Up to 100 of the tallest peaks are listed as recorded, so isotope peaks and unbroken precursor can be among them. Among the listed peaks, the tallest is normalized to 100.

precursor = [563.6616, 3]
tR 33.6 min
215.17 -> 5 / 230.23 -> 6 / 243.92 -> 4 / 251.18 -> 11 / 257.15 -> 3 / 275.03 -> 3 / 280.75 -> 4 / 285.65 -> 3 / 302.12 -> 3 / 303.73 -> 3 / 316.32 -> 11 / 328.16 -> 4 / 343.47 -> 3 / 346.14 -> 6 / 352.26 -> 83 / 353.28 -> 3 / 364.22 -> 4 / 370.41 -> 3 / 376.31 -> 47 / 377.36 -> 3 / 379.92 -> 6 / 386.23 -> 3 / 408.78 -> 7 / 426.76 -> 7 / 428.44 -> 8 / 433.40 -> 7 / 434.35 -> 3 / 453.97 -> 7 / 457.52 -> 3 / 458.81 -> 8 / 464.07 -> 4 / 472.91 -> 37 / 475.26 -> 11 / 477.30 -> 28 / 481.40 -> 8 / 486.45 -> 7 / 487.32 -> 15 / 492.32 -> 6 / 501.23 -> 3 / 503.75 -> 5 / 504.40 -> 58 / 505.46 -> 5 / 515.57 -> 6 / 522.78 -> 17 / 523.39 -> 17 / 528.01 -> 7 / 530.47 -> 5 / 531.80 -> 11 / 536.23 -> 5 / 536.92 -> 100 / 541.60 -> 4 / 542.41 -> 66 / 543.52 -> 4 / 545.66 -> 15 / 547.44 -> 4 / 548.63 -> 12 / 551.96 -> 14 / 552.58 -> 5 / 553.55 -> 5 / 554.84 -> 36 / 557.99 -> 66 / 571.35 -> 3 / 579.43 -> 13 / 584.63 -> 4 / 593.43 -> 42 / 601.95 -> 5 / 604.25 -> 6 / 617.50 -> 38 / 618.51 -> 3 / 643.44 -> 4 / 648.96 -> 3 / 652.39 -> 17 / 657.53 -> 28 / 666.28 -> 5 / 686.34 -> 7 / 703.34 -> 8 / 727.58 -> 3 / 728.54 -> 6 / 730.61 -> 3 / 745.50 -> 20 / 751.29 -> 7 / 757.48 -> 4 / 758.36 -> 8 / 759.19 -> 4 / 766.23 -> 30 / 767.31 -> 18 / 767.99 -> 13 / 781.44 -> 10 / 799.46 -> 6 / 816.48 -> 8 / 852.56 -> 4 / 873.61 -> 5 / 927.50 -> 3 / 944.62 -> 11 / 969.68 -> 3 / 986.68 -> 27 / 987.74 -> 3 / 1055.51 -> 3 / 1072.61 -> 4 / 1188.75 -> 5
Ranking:
- [TMT6plex]-RDSDIQQLQK[TMT6plex] [high, 99%]
PTMs: a TMT 6/10/11-plex tag on the N-terminus and a TMT 6/10/11-plex tag on K10; Molecular formula: C66[13C]8H127N19[15N]2O23; Calculated mass: 1687.9623 Da; Error: +0.4 ppm; Intensity explained: 59%; Backbone bonds with an ion: 8 of 9; Protein match: Mediator of RNA polymerase II transcription subunit 4 (MED4, Q9NPJ6); Location: 103-112; Neutral mass: 1687.963 Da; Residues whose order the peaks leave open: S3-D4
Labelled peaks:
251.18 → b2^2+
352.26 → b4^2+
376.31 → y1
377.36 → y1 M+1
386.23 → b1
408.78 → b5^2+
472.91 → b6^2+
487.32 → y2-NH3
504.40 → y2
505.46 → y2 M+1
536.92 → b7^2+
542.41 → y7-H2O^2+
557.99 → parent-H2O^3+
571.35 → b3-NH3
593.43 → b8^2+
617.50 → y3
618.51 → y3 M+1
652.39 → y9^2+
657.53 → b9^2+
686.34 → b4-NH3
703.34 → b4
728.54 → y4-NH3
745.50 → y4
816.48 → b5
873.61 → y5
944.62 → b6
986.68 → y6
987.74 → y6 M+1
1072.61 → b7
1188.75 → y8

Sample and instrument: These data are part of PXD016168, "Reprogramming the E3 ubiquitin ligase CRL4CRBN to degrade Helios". Biological source: Homo sapiens. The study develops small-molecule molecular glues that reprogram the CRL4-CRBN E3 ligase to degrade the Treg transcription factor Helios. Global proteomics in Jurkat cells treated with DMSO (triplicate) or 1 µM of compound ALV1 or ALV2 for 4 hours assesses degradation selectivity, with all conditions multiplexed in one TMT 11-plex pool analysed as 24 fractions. The sample: run type: fraction series; strain: Jurkat; material: cells; health: T-cell acute lymphoblastic leukemia cell line; time: 4 hours; tmt channels: vehicle (DMSO) x3, ALV1 1 µM, ALV2 1 µM; fraction: 23. Digestion enzyme: trypsin. The spectra come from Orbitrap Fusion Lumos, and fragmentation was by CID. Low-resolution MS/MS; allow 0.5 m/z on fragment masses.